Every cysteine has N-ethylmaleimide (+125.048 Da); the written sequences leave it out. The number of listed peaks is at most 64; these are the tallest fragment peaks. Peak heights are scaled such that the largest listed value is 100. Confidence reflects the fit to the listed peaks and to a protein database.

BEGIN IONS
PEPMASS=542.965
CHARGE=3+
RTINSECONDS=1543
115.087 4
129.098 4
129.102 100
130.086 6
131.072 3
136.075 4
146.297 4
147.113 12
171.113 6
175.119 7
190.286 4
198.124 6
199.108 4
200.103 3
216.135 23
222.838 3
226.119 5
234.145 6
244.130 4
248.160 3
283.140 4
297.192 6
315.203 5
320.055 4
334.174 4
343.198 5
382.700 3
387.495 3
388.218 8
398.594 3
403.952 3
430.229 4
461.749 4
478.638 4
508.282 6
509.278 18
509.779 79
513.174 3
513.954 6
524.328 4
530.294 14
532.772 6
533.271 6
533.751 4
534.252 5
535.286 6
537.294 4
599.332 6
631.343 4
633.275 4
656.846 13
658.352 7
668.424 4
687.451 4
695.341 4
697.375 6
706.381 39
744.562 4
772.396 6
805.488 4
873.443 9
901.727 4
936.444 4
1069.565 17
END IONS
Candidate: SKVDKPVTNGAPNATK
Confidence: 0.99
Modified residues: none; Formula: C69H119N21O24; Share of listed intensity explained: 55%; Cleavages seen: 11 of 15; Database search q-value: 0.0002; Order not shown by the fragments: P6-V7, G10-A11, P12-A14
Annotation:
y1-H2O	129.10
y1-NH3	130.09
y1	147.11
b2-H2O	198.12
b2-NH3	199.11
b2	216.14
GAP internal	226.12
y2	248.16
APN internal	283.14
b3-H2O	297.19
b3	315.20
KVD internal	343.20
b4	430.23
y15 3+	513.95
y5	530.29
y11 2+	535.29
parent-NH3 3+	537.29
y12 2+	599.33
y13 2+	656.85
y7	658.35
y14-H2O 2+	697.38
y14 2+	706.38
y8	772.40
y9	873.44
y11	1069.57

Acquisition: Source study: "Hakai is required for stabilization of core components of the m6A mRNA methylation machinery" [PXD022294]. The sample was prepared from Drosophila melanogaster. Experimental condition: strain: S2R+; material: cells; genotype: control knockdown (lacZ dsRNA). The protein sample was treated with trypsin for digestion. The measurements used Q Exactive Plus as the mass spectrometer and HCD for fragmentation.